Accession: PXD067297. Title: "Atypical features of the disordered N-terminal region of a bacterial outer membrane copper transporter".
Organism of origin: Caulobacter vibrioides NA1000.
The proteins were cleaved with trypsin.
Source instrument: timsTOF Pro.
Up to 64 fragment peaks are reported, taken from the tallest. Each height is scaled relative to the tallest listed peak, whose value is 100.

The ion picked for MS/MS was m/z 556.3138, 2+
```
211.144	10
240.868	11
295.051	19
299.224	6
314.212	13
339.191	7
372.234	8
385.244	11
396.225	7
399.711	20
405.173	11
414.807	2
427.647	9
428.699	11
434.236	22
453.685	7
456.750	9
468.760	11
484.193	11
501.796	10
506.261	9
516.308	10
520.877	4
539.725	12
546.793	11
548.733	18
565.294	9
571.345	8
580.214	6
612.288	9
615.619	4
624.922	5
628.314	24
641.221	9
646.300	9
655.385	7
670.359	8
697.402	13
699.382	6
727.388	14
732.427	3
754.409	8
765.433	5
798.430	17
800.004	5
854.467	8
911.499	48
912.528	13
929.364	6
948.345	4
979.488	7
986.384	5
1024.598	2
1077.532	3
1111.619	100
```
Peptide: SIIAVH(cam)STAR
Conf.: 90%
PTMs: carbamidomethylation on H6
Error: -1.4 ppm
Share of listed intensity explained: 43%
Bonds covered: 7 of 9
Protein: Glutamate dehydrogenase/leucine dehydrogenase (CCNA_02164, A0A0H3CBC2)
Protein positions: 27-36
Organism: Caulobacter vibrioides
What each peak is: b3 (314.212) | b4 (385.244) | y7^2 (399.711) | y4 (434.236) | y5 (628.314) | y6 (727.388) | b7 (765.433) | y7 (798.430) | y8 (911.499) | y9 (1024.598) | precursor (1111.619)